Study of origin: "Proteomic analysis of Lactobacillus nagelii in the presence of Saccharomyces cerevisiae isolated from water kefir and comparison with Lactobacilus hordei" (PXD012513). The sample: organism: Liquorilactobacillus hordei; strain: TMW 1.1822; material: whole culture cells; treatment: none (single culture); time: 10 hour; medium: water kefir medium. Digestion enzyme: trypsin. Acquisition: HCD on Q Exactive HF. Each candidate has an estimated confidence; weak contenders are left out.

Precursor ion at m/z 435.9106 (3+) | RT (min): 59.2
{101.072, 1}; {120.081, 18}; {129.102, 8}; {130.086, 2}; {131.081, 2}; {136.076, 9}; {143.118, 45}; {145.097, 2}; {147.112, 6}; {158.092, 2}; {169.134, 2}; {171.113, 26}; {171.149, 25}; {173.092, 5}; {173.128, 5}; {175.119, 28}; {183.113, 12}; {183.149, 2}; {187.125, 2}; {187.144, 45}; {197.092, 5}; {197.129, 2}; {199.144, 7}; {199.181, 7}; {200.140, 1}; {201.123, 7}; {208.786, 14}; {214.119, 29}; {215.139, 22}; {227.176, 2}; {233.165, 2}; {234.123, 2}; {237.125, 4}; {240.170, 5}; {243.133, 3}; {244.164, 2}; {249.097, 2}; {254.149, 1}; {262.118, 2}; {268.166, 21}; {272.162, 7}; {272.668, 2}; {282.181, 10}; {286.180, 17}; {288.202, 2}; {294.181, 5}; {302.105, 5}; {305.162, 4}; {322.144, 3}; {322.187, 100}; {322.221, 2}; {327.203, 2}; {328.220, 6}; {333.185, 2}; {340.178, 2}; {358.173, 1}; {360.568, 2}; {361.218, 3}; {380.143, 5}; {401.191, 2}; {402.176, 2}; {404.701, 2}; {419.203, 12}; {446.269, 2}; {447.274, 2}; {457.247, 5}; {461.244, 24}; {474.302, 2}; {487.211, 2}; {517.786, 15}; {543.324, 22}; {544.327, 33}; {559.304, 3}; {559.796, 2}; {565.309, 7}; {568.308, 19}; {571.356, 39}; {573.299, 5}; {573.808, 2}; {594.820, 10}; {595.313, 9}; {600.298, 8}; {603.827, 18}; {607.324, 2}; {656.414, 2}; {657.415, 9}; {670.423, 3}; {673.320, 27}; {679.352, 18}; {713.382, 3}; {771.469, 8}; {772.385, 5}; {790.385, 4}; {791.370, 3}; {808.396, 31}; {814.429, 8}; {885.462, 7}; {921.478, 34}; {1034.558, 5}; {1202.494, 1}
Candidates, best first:
- VATLLENKDFR (prob. 0.99)
Chemical formula: C58H96N16O18
Theoretical neutral mass: 1304.7089 Da
Precursor mass error: +0.9 ppm
Explained intensity: 56%
Bonds covered: 9 of 10
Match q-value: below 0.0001
Protein: Sulfurtransferase (BSQ49_07710, A0A3Q8C9W4)
Taxon: Liquorilactobacillus hordei
Observed mass: 1304.710 Da
Order not shown by the fragments: K8-D9
Marked peaks:
322.187,y2
143.118,a2
187.144,internal TL-CO
921.478,y7
808.396,y6
175.119,y1
171.113,b2
461.244,y7²⁺
215.139,internal TL
568.308,y9²⁺
120.081,imm(F)
679.352,y5
603.827,y10²⁺
517.786,y8²⁺
419.203,y3-H2O
594.820,y10-H2O²⁺
595.313,y10-NH3²⁺
199.181,internal LL-CO
272.162,b3
565.309,y4
328.220,internal TLL
173.092,internal AT
1034.558,y8
790.385,y6-H2O
305.162,y2-NH3
559.304,y9-H2O²⁺
791.370,y6-NH3
243.133,internal LE
145.097,internal AT-CO
340.178,y5²⁺
559.796,y9-NH3²⁺
227.176,internal LL
244.164,a3
487.211,internal ENKD
404.701,y6²⁺
197.129,internal TL-H2O
158.092,y1-NH3
254.149,b3-H2O
358.173,internal NKD
Further peaks fit a co-eluting peptide: VNLPLGTR/2 at m/z 435.26, with b2 214.119, b3 327.203, y3 333.185, y4 446.269, y5 543.324